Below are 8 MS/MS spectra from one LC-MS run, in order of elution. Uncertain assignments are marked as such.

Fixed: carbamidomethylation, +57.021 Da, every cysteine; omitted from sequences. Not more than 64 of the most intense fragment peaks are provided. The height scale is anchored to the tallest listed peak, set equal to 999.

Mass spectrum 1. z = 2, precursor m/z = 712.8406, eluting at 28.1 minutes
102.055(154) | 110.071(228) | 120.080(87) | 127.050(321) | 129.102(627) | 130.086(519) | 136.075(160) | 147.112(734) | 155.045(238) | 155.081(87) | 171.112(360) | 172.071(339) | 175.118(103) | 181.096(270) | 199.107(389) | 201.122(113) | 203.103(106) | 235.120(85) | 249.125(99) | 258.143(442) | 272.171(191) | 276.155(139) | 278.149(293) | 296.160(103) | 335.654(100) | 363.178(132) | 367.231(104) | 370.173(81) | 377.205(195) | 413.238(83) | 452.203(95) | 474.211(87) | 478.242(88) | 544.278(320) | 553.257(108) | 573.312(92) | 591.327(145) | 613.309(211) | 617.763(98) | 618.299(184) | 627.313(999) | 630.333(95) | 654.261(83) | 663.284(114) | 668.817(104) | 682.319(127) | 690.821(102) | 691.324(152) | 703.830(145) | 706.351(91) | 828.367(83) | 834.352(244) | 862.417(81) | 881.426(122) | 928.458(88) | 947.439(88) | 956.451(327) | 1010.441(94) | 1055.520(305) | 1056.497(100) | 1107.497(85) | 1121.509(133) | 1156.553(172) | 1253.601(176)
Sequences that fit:
1) GNPTVEVDLTTEK with a sodium ion in place of a proton (+21.982 Da) (unlocalised): 0.90
What each peak is:
102.055(154) = imm(E) | 110.071(228) = n/a | 120.080(87) = n/a | 127.050(321) = n/a | 129.102(627) = y1-H2O | 130.086(519) = y1-NH3 | 136.075(160) = n/a | 147.112(734) = y1 | 155.045(238) = b2-NH3 | 155.081(87) = n/a | 171.112(360) = internal PT-CO | 172.071(339) = b2 | 175.118(103) = n/a | 181.096(270) = internal PT-H2O | 199.107(389) = internal PT | 201.122(113) = internal TV | 203.103(106) = internal TT | 235.120(85) = n/a | 249.125(99) = n/a | 258.143(442) = y2-H2O | 272.171(191) = n/a | 276.155(139) = y2 | 278.149(293) = n/a | 296.160(103) = n/a | 335.654(100) = n/a | 363.178(132) = n/a | 367.231(104) = n/a | 370.173(81) = b4 | 377.205(195) = y3 | 413.238(83) = n/a | 452.203(95) = n/a | 474.211(87) = n/a | 478.242(88) = y4 | 544.278(320) = n/a | 553.257(108) = n/a | 573.312(92) = n/a | 591.327(145) = y5 | 613.309(211) = n/a | 617.763(98) = n/a | 618.299(184) = y11-H2O(2+) | 627.313(999) = y11(2+) | 630.333(95) = n/a | 654.261(83) = n/a | 663.284(114) = n/a | 668.817(104) = n/a | 682.319(127) = n/a | 690.821(102) = n/a | 691.324(152) = n/a | 703.830(145) = precursor-H2O(2+) | 706.351(91) = y6 | 828.367(83) = n/a | 834.352(244) = b8 | 862.417(81) = n/a | 881.426(122) = n/a | 928.458(88) = n/a | 947.439(88) = b9 | 956.451(327) = y8 | 1010.441(94) = n/a | 1055.520(305) = y9 | 1056.497(100) = n/a | 1107.497(85) = n/a | 1121.509(133) = n/a | 1156.553(172) = y10 | 1253.601(176) = y11

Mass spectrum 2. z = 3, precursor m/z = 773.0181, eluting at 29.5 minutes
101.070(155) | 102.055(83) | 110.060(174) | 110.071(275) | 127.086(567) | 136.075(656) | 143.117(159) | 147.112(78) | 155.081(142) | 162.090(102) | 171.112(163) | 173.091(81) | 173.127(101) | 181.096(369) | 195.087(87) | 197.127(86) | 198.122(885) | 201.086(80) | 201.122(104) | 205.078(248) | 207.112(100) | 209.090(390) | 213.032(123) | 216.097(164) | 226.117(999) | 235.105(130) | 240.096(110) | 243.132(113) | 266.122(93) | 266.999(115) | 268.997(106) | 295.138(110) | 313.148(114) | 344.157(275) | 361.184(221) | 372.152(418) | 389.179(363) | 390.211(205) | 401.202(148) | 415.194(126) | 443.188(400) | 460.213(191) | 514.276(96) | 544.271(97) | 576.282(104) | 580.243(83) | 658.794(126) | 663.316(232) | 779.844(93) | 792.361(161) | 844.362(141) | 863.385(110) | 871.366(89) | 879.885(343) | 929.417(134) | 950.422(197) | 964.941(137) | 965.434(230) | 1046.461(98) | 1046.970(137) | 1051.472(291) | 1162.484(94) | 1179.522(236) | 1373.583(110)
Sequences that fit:
1) [+26.0157]-QAYAVAENAGHQTSAESWGTGR: 0.90
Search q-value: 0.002
Order not shown by the fragments: N8-A9, G19-R22
What each peak is:
101.070(155) = imm(Q) | 102.055(83) = imm(E) | 110.060(174) = n/a | 110.071(275) = imm(H) | 127.086(567) = a1 | 136.075(656) = imm(Y) | 143.117(159) = internal AV-CO | 147.112(78) = n/a | 155.081(142) = b1 | 162.090(102) = n/a | 171.112(163) = internal AV | 173.091(81) = internal AE-CO | 173.127(101) = n/a | 181.096(369) = n/a | 195.087(87) = internal GH | 197.127(86) = n/a | 198.122(885) = a2 | 201.086(80) = internal AE | 201.122(104) = n/a | 205.078(248) = n/a | 207.112(100) = internal AY-CO | 209.090(390) = b2-NH3 | 213.032(123) = n/a | 216.097(164) = internal GTG | 226.117(999) = b2 | 235.105(130) = internal AY | 240.096(110) = n/a | 243.132(113) = n/a | 266.122(93) = internal HQ | 266.999(115) = n/a | 268.997(106) = n/a | 295.138(110) = n/a | 313.148(114) = n/a | 344.157(275) = n/a | 361.184(221) = a3 | 372.152(418) = b3-NH3 | 389.179(363) = b3 | 390.211(205) = y4 | 401.202(148) = n/a | 415.194(126) = n/a | 443.188(400) = b4-NH3 | 460.213(191) = b4 | 514.276(96) = n/a | 544.271(97) = n/a | 576.282(104) = y5 | 580.243(83) = n/a | 658.794(126) = y12(2+) | 663.316(232) = y6 | 779.844(93) = y15(2+) | 792.361(161) = y7 | 844.362(141) = y16(2+) | 863.385(110) = y8 | 871.366(89) = y17-NH3(2+) | 879.885(343) = y17(2+) | 929.417(134) = y18(2+) | 950.422(197) = y9 | 964.941(137) = y19(2+) | 965.434(230) = y19(2+) isotope | 1046.461(98) = y20(2+) | 1046.970(137) = y20(2+) isotope | 1051.472(291) = y10 | 1162.484(94) = y11-NH3 | 1179.522(236) = y11 | 1373.583(110) = y13

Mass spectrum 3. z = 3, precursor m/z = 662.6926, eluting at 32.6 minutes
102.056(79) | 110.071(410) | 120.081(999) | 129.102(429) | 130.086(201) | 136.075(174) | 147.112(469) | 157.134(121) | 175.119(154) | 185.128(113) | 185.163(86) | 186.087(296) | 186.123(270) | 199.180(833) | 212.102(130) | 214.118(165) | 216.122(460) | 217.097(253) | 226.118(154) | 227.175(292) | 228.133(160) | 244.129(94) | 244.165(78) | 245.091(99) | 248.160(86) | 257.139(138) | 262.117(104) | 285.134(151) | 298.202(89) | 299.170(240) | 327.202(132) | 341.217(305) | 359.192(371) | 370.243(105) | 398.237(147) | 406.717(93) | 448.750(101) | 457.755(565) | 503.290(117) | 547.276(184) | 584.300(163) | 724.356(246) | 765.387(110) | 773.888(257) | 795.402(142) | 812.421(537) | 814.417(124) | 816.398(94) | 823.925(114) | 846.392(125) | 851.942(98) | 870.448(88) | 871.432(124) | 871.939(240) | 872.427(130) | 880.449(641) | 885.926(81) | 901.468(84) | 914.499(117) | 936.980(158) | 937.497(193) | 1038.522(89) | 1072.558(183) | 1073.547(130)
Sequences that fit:
1) IINVVGEPIDERGPINTK plus a sodium ion in place of a proton (+21.982 Da), site not determined: 0.40
What each peak is:
102.056(79) = imm(E) | 110.071(410) = n/a | 120.081(999) = n/a | 129.102(429) = y1-H2O | 130.086(201) = y1-NH3 | 136.075(174) = n/a | 147.112(469) = y1 | 157.134(121) = n/a | 175.119(154) = n/a | 185.128(113) = n/a | 185.163(86) = n/a | 186.087(296) = n/a | 186.123(270) = n/a | 199.180(833) = a2 | 212.102(130) = n/a | 214.118(165) = n/a | 216.122(460) = n/a | 217.097(253) = n/a | 226.118(154) = n/a | 227.175(292) = b2 | 228.133(160) = n/a | 244.129(94) = n/a | 244.165(78) = n/a | 245.091(99) = n/a | 248.160(86) = y2 | 257.139(138) = n/a | 262.117(104) = n/a | 285.134(151) = n/a | 298.202(89) = n/a | 299.170(240) = n/a | 327.202(132) = internal INV | 341.217(305) = b3 | 359.192(371) = n/a | 370.243(105) = n/a | 398.237(147) = n/a | 406.717(93) = n/a | 448.750(101) = y8-H2O(2+) | 457.755(565) = y8(2+) | 503.290(117) = n/a | 547.276(184) = n/a | 584.300(163) = n/a | 724.356(246) = y13(2+) | 765.387(110) = y14-NH3(2+) | 773.888(257) = y14(2+) | 795.402(142) = n/a | 812.421(537) = n/a | 814.417(124) = y15-H2O(2+) | 816.398(94) = n/a | 823.925(114) = n/a | 846.392(125) = n/a | 851.942(98) = n/a | 870.448(88) = n/a | 871.432(124) = y16-H2O(2+) | 871.939(240) = y16-NH3(2+) | 872.427(130) = n/a | 880.449(641) = y16(2+) | 885.926(81) = n/a | 901.468(84) = n/a | 914.499(117) = y8 | 936.980(158) = y17(2+) | 937.497(193) = n/a | 1038.522(89) = n/a | 1072.558(183) = b10 | 1073.547(130) = n/a

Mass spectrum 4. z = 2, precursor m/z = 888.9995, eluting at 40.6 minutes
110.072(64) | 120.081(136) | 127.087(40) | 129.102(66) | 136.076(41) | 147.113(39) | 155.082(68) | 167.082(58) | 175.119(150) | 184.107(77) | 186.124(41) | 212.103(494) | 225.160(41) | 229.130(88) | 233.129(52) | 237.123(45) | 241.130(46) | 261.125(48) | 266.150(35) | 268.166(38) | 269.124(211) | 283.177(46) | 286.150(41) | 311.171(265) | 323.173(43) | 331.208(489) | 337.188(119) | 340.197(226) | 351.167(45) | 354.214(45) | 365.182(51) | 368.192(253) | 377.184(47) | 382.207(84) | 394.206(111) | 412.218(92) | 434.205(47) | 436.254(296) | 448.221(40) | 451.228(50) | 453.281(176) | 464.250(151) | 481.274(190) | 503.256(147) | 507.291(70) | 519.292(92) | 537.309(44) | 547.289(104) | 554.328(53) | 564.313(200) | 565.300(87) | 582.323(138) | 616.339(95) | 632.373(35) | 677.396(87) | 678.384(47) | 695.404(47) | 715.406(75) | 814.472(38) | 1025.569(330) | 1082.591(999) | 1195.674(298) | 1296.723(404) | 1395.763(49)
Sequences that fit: not identified

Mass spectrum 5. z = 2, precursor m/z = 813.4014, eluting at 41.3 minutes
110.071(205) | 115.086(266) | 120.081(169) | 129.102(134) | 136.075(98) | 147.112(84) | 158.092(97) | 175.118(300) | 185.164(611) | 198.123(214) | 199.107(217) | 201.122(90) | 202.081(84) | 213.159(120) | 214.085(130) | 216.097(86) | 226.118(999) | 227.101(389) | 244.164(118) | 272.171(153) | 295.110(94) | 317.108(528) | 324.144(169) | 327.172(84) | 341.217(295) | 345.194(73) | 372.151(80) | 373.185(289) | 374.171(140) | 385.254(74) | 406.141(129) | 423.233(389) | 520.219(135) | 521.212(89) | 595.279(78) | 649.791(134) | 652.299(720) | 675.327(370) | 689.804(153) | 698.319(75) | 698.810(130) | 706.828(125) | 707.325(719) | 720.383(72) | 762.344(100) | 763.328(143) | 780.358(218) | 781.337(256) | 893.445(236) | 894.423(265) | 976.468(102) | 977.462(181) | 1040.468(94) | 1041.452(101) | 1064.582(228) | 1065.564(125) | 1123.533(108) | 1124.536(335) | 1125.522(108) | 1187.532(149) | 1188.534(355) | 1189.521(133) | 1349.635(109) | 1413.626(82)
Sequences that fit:
1) VIPQ[+0.9840]FM[+15.9949]LQGGDFTR: 0.75
2) VIPQFM[+15.9949]LQ[+0.9840]GGDFTR: 0.10
The doubt is over which residue is modified.
What each peak is, assuming the first:
110.071(205) = n/a | 115.086(266) = n/a | 120.081(169) = imm(F) | 129.102(134) = n/a | 136.075(98) = n/a | 147.112(84) = n/a | 158.092(97) = y1-NH3 | 175.118(300) = y1 | 185.164(611) = a2 | 198.123(214) = n/a | 199.107(217) = n/a | 201.122(90) = n/a | 202.081(84) = n/a | 213.159(120) = b2 | 214.085(130) = n/a | 216.097(86) = n/a | 226.118(999) = n/a | 227.101(389) = n/a | 244.164(118) = n/a | 272.171(153) = n/a | 295.110(94) = n/a | 317.108(528) = n/a | 324.144(169) = n/a | 327.172(84) = n/a | 341.217(295) = n/a | 345.194(73) = n/a | 372.151(80) = n/a | 373.185(289) = n/a | 374.171(140) = internal PQ[+0.9840]F | 385.254(74) = n/a | 406.141(129) = n/a | 423.233(389) = y3 | 520.219(135) = n/a | 521.212(89) = n/a | 595.279(78) = y5 | 649.791(134) = y11-H2O(2+) | 652.299(720) = y6 | 675.327(370) = y12-CH4SO(2+) | 689.804(153) = n/a | 698.319(75) = y12-H2O(2+) | 698.810(130) = y12-NH3(2+) | 706.828(125) = n/a | 707.325(719) = y12(2+) | 720.383(72) = n/a | 762.344(100) = y7-H2O | 763.328(143) = y7-NH3 | 780.358(218) = y7 | 781.337(256) = n/a | 893.445(236) = y8 | 894.423(265) = n/a | 976.468(102) = n/a | 977.462(181) = n/a | 1040.468(94) = y9 | 1041.452(101) = n/a | 1064.582(228) = n/a | 1065.564(125) = n/a | 1123.533(108) = n/a | 1124.536(335) = n/a | 1125.522(108) = n/a | 1187.532(149) = y10 | 1188.534(355) = n/a | 1189.521(133) = n/a | 1349.635(109) = y12-CH4SO | 1413.626(82) = y12

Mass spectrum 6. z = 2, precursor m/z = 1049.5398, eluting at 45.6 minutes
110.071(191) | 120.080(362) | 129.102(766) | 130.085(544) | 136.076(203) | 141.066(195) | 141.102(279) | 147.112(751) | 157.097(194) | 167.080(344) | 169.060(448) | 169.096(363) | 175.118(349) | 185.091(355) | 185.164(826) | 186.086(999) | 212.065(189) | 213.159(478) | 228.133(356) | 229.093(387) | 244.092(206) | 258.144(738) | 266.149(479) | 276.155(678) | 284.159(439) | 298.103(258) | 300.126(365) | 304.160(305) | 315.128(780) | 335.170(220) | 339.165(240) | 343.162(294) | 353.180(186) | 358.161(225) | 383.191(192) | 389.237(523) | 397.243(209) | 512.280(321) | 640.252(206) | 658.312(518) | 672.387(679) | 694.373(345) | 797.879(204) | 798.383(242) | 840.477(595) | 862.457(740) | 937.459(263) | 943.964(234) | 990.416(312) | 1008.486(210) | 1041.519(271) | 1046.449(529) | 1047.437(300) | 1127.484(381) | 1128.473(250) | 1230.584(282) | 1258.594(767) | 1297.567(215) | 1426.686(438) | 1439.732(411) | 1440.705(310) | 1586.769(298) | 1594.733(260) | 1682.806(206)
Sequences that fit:
1) VLNNAFSYDLVPAPSVIEK, carrying a sodium ion in place of a proton (+21.982 Da) at an undetermined site: 0.90
What each peak is:
110.071(191) = n/a | 120.080(362) = imm(F) | 129.102(766) = y1-H2O | 130.085(544) = y1-NH3 | 136.076(203) = imm(Y) | 141.066(195) = n/a | 141.102(279) = n/a | 147.112(751) = y1 | 157.097(194) = n/a | 167.080(344) = n/a | 169.060(448) = n/a | 169.096(363) = n/a | 175.118(349) = n/a | 185.091(355) = n/a | 185.164(826) = a2 | 186.086(999) = n/a | 212.065(189) = n/a | 213.159(478) = b2 | 228.133(356) = n/a | 229.093(387) = n/a | 244.092(206) = n/a | 258.144(738) = y2-H2O | 266.149(479) = internal PAP | 276.155(678) = y2 | 284.159(439) = internal PSV | 298.103(258) = n/a | 300.126(365) = internal NNA | 304.160(305) = n/a | 315.128(780) = n/a | 335.170(220) = n/a | 339.165(240) = n/a | 343.162(294) = n/a | 353.180(186) = internal PAPS | 358.161(225) = n/a | 383.191(192) = n/a | 389.237(523) = y3 | 397.243(209) = internal PSVI | 512.280(321) = b5 | 640.252(206) = n/a | 658.312(518) = n/a | 672.387(679) = y6 | 694.373(345) = n/a | 797.879(204) = n/a | 798.383(242) = n/a | 840.477(595) = y8 | 862.457(740) = n/a | 937.459(263) = n/a | 943.964(234) = n/a | 990.416(312) = n/a | 1008.486(210) = n/a | 1041.519(271) = n/a | 1046.449(529) = b9 | 1047.437(300) = n/a | 1127.484(381) = n/a | 1128.473(250) = n/a | 1230.584(282) = n/a | 1258.594(767) = b11 | 1297.567(215) = n/a | 1426.686(438) = b13 | 1439.732(411) = y13 | 1440.705(310) = n/a | 1586.769(298) = n/a | 1594.733(260) = n/a | 1682.806(206) = n/a

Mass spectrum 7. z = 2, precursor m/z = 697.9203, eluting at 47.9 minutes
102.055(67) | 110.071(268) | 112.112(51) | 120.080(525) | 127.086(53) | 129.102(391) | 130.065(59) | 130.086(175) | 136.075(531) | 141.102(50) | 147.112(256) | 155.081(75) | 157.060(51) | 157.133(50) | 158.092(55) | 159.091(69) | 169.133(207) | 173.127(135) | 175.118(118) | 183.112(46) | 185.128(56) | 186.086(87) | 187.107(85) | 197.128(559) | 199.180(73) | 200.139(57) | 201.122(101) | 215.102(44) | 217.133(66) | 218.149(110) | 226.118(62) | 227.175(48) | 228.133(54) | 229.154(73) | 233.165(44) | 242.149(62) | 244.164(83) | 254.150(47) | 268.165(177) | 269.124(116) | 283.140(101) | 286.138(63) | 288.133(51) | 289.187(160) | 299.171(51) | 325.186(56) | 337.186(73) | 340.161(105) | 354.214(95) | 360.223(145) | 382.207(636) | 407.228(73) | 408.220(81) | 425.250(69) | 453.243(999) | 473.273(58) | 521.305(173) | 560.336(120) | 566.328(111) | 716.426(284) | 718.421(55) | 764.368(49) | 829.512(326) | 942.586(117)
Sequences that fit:
1) [+26.0157]-LGANAILGVSLAAAK: 0.90
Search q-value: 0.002
Order not shown by the fragments: L1-G2, G8-V9, S10-L11
What each peak is:
102.055(67) = n/a | 110.071(268) = n/a | 112.112(51) = a1 | 120.080(525) = n/a | 127.086(53) = n/a | 129.102(391) = y1-H2O | 130.065(59) = n/a | 130.086(175) = y1-NH3 | 136.075(531) = n/a | 141.102(50) = n/a | 147.112(256) = y1 | 155.081(75) = n/a | 157.060(51) = n/a | 157.133(50) = internal AI-CO | 158.092(55) = internal AN-CO | 159.091(69) = n/a | 169.133(207) = a2 | 173.127(135) = n/a | 175.118(118) = n/a | 183.112(46) = n/a | 185.128(56) = internal AI | 186.086(87) = internal AN | 187.107(85) = internal VS | 197.128(559) = b2 | 199.180(73) = internal IL-CO | 200.139(57) = y2-H2O | 201.122(101) = y2-NH3 | 215.102(44) = n/a | 217.133(66) = n/a | 218.149(110) = y2 | 226.118(62) = n/a | 227.175(48) = internal IL | 228.133(54) = n/a | 229.154(73) = n/a | 233.165(44) = n/a | 242.149(62) = n/a | 244.164(83) = n/a | 254.150(47) = n/a | 268.165(177) = b3 | 269.124(116) = n/a | 283.140(101) = n/a | 286.138(63) = n/a | 288.133(51) = n/a | 289.187(160) = y3 | 299.171(51) = internal NAI | 325.186(56) = n/a | 337.186(73) = n/a | 340.161(105) = n/a | 354.214(95) = a4 | 360.223(145) = y4 | 382.207(636) = b4 | 407.228(73) = n/a | 408.220(81) = n/a | 425.250(69) = a5 | 453.243(999) = b5 | 473.273(58) = n/a | 521.305(173) = n/a | 560.336(120) = y6 | 566.328(111) = b6 | 716.426(284) = y8 | 718.421(55) = b8-H2O | 764.368(49) = n/a | 829.512(326) = y9 | 942.586(117) = y10

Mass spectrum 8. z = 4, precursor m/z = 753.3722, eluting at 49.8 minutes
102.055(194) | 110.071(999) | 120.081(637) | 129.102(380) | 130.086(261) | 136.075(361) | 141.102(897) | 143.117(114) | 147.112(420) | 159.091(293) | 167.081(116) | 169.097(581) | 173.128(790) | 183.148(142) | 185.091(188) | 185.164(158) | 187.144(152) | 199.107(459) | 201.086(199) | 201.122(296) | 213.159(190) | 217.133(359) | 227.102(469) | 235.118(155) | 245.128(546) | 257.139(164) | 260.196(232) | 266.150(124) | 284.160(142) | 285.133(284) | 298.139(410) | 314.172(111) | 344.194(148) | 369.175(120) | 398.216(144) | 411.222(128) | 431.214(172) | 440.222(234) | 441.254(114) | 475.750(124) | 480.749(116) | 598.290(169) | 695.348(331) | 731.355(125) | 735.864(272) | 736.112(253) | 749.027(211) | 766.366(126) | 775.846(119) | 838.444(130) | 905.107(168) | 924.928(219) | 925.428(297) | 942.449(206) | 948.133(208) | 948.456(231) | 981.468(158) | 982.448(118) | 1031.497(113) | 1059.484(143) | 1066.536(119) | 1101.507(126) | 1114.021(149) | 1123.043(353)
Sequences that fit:
1) APEALFHPSVLGLESAGIDETTYNSILK and a calcium ion in place of two protons (+37.947 Da), position not fixed by the fragments: 0.40
What each peak is:
102.055(194) = imm(E) | 110.071(999) = imm(H) | 120.081(637) = imm(F) | 129.102(380) = y1-H2O | 130.086(261) = y1-NH3 | 136.075(361) = imm(Y) | 141.102(897) = a2 | 143.117(114) = n/a | 147.112(420) = y1 | 159.091(293) = n/a | 167.081(116) = n/a | 169.097(581) = b2 | 173.128(790) = n/a | 183.148(142) = n/a | 185.091(188) = n/a | 185.164(158) = n/a | 187.144(152) = y3(2+) | 199.107(459) = n/a | 201.086(199) = n/a | 201.122(296) = n/a | 213.159(190) = n/a | 217.133(359) = n/a | 227.102(469) = n/a | 235.118(155) = n/a | 245.128(546) = n/a | 257.139(164) = n/a | 260.196(232) = y2 | 266.150(124) = internal PSV-H2O | 284.160(142) = internal PSV | 285.133(284) = n/a | 298.139(410) = b3 | 314.172(111) = internal EAL | 344.194(148) = n/a | 369.175(120) = b4 | 398.216(144) = internal LFH | 411.222(128) = y7-NH3(2+) | 431.214(172) = n/a | 440.222(234) = n/a | 441.254(114) = n/a | 475.750(124) = n/a | 480.749(116) = n/a | 598.290(169) = n/a | 695.348(331) = internal PEALFH | 731.355(125) = n/a | 735.864(272) = n/a | 736.112(253) = n/a | 749.027(211) = n/a | 766.366(126) = n/a | 775.846(119) = n/a | 838.444(130) = n/a | 905.107(168) = y25(3+) | 924.928(219) = y17(2+) | 925.428(297) = y17(2+) isotope | 942.449(206) = n/a | 948.133(208) = y26(3+) | 948.456(231) = n/a | 981.468(158) = y18(2+) | 982.448(118) = n/a | 1031.497(113) = n/a | 1059.484(143) = n/a | 1066.536(119) = n/a | 1101.507(126) = n/a | 1114.021(149) = n/a | 1123.043(353) = y21(2+)

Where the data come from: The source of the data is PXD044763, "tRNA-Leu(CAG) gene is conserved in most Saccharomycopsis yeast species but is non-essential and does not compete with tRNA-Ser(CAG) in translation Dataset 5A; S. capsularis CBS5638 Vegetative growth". The specimen is from Saccharomycopsis capsularis. Proteins were cut into peptides with trypsin. Mass spectrometer: Q Exactive. Fragmentation method: HCD.